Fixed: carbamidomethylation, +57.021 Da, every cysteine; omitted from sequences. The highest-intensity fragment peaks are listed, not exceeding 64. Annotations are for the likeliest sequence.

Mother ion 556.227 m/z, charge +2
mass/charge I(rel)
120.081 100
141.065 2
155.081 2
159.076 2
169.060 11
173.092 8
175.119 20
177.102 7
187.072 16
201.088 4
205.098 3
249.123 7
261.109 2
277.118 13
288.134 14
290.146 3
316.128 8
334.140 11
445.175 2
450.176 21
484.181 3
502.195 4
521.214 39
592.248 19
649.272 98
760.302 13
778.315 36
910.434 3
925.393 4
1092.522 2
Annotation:
- 175.12: y1 +R
- 290.15: y2 +D
- 450.18: y3 +C
- 521.21: y4 +A
- 592.25: y5 +A
- 649.27: y6 +G
- 778.32: y7 +E
- 187.07: b2 +EG
- 334.14: b3 +F
- 760.30: y7-H2O
- 169.06: b2-H2O
- 316.13: b3-H2O
- 445.18: b4-H2O
- 502.20: b5-H2O
- 159.08: a2
- 177.10: int. GF-CO
- 205.10: int. GF
- 249.12: int. FE-CO
- 277.12: int. FE
- 120.08: imm(F)
Call: EGFEGAACDR
Certainty: 99%
Formula: C44H66N14O18S; Calculated monoisotopic mass: 1110.4400 Da; Matched intensity: 91%; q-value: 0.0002; Order taken from the database: E1-G2

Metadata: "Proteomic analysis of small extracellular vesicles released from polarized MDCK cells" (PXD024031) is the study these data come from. The sample was taken from Canis lupus familiaris. Conditions of this sample: strain: MDCK; material: small extracellular vesicles (100,000 g pellet) from conditioned medium; medium: culture medium without fetal bovine serum. The protease used was trypsin. MS used: Q Exactive.